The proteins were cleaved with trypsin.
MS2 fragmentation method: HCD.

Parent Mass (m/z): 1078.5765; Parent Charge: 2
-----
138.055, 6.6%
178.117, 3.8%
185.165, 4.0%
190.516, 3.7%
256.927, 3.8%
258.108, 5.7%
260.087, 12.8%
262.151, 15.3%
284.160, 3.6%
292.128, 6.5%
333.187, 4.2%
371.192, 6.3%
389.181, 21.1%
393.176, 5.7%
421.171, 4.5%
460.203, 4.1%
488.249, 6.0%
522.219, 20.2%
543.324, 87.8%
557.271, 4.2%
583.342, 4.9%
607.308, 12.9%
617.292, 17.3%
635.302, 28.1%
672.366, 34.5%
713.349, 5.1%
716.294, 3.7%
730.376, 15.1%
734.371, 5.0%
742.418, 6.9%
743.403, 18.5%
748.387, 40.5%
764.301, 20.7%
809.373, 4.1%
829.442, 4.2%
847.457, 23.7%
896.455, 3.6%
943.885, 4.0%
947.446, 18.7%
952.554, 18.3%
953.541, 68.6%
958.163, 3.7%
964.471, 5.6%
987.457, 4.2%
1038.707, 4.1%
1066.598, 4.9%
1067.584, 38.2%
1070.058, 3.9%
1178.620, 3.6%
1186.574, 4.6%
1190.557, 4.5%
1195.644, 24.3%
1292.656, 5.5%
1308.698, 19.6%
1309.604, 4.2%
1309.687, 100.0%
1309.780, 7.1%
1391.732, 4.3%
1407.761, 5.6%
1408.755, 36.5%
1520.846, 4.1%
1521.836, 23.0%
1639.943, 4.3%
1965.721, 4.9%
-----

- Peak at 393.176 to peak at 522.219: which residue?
  The interval measures 129.043 and matches glutamate (E), residue mass 129.043.

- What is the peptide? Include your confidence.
  TYQELLVNQNPIAQ[Deamidated]PLASR
ID confidence: 99%
Other candidates: n/a

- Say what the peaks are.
  1309.687 -> y12, 543.324 -> y5, 953.541 -> y9, 748.387 -> b6, 1067.584 -> y10, 1408.755 -> y13, 672.366 -> y6, 635.302 -> b5, 1195.644 -> y11, 847.457 -> b7, 1521.836 -> y14, 522.219 -> b4, 743.403 -> y7, 617.292 -> b5-H2O, 262.151 -> y2, 730.376 -> b6-H2O, 607.308 -> a5, 292.128 -> int. YQ, 371.192 -> int. QEL, 393.176 -> b3, 258.108 -> int. QE, 1292.656 -> y12-NH3, 1186.574 -> b10-NH3, 421.171 -> int. YQE, 1391.732 -> y13-NH3, 829.442 -> b7-H2O, 333.187 -> y3, 1070.058 -> precursor-NH3 2+, 1178.620 -> y11-NH3

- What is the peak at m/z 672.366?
  At m/z 672.366 the ion is y6, which denotes the last 6 residues (QPLASR), charge 1+.

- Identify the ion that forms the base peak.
  At m/z 1309.687 the ion is y12, which denotes the last 12 residues (NQNPIAQPLASR), charge 1+.